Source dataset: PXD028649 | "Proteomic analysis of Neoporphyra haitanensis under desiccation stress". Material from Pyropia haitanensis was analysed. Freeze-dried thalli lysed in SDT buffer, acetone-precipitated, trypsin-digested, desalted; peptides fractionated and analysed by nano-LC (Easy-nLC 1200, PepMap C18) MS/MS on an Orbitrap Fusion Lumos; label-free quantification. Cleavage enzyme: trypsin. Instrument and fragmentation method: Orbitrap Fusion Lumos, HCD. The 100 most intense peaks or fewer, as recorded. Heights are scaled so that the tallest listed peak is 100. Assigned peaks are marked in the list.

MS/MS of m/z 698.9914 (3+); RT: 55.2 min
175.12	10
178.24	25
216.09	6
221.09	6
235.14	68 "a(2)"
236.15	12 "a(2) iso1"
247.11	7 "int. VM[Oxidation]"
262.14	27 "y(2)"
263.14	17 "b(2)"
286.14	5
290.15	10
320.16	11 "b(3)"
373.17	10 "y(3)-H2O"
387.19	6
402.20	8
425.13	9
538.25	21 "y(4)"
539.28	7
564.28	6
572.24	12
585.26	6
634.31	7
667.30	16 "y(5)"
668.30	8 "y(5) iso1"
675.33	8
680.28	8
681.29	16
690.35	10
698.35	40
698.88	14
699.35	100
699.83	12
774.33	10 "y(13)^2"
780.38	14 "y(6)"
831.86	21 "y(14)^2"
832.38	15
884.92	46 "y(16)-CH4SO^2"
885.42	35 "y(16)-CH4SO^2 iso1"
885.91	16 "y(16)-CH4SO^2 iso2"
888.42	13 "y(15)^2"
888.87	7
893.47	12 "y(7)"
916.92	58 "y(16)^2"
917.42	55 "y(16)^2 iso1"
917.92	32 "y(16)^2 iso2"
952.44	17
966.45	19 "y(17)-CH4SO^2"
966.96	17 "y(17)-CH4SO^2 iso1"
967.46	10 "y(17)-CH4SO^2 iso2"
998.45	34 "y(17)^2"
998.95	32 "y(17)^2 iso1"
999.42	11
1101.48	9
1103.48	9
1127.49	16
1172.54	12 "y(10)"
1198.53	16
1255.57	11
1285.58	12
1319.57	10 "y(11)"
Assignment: VYGLDEVM[Oxidation]AGELLEFEDK, carrying a sodium ion in place of a proton (+21.982 Da) at an undetermined site
Match probability: 90%
Observed mass: 2093.952 Da